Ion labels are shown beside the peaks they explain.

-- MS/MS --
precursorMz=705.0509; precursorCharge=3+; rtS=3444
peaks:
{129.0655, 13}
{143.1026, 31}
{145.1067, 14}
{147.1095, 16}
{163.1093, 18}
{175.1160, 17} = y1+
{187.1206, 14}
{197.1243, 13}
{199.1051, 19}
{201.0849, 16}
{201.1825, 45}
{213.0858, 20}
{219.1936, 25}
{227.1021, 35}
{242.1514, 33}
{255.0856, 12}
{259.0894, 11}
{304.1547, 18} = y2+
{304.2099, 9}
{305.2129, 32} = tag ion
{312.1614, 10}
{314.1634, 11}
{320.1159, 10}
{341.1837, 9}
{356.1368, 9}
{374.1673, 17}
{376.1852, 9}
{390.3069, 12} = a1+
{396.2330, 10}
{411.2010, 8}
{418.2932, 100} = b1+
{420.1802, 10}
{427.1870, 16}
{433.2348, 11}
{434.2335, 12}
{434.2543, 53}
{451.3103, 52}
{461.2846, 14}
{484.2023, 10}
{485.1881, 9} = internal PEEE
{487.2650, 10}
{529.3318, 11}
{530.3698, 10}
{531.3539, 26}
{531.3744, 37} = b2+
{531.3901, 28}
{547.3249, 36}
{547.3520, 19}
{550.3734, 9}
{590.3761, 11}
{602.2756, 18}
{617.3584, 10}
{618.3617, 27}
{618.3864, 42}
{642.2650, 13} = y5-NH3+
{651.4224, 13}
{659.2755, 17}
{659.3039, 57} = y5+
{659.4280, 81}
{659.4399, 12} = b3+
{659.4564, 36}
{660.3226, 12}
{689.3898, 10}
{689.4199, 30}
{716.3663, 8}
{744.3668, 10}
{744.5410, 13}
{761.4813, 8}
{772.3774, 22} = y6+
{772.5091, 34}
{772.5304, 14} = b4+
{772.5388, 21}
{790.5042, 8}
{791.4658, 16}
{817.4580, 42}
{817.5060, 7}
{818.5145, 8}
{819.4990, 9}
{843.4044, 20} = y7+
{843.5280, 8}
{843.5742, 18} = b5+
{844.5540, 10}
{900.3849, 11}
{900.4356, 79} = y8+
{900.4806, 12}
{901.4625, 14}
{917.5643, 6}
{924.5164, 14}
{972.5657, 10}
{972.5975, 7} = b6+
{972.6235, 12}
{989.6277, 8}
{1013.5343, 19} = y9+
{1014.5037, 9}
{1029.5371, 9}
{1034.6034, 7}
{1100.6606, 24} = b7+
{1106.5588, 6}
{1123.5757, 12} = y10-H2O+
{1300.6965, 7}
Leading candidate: (+304.21)-IIQLAEQIGALPEEER
How sure: 99%
Modified residues: an iTRAQ 8-plex tag on the N-terminus
Backbone bonds with an ion: 13 of 15
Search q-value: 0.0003
Precursor neutral mass: 2112.131 Da

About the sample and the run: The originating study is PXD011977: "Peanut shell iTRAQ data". The sample derives from Arachis hypogaea. Conditions of this sample: run type: fraction series; material: shell; extract: high-pH reversed-phase peptide fraction; itraq channels: mixed treatment conditions. The proteins were cleaved with trypsin. The instrument used was TripleTOF 5600.